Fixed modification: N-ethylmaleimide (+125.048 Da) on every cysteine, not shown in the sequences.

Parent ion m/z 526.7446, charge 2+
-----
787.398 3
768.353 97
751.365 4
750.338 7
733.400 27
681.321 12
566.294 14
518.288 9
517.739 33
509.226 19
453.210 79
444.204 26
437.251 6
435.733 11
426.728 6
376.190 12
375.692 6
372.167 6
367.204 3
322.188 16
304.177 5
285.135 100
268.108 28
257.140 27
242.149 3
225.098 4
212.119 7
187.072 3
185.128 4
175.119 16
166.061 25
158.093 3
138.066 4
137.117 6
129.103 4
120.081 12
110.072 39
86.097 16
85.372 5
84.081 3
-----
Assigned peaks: 175.119 y1, 437.251 y3, 566.294 y4, 681.321 y5, 768.353 y6, 453.210 y7++, 285.135 b2, 372.167 b3, 158.093 y1-NH3, 750.338 y6-H2O, 444.204 y7-H2O++, 257.140 a2, 517.739 prec-H2O++, 225.098 int(HS), 110.072 immonium H, 120.081 immonium F
Top candidate: FHSDEYVR
Chance of being right: 99%
Modified residues: none
Formula: C47H65N13O15
Calculated monoisotopic mass: 1051.4723 Da
Error: +2.2 ppm
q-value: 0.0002
Measured neutral mass: 1051.475 Da
Order not fixed by the main ion series: Y6-V7

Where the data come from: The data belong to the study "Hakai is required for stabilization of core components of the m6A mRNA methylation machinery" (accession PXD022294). The biological source of the sample is Drosophila melanogaster. Recorded for this sample: strain: S2R+; material: cells; silac mix: Hakai knockdown (heavy) vs lacZ control knockdown (light), forward. Proteolysis was carried out with trypsin. Recorded with HCD fragmentation (instrument: Q Exactive Plus).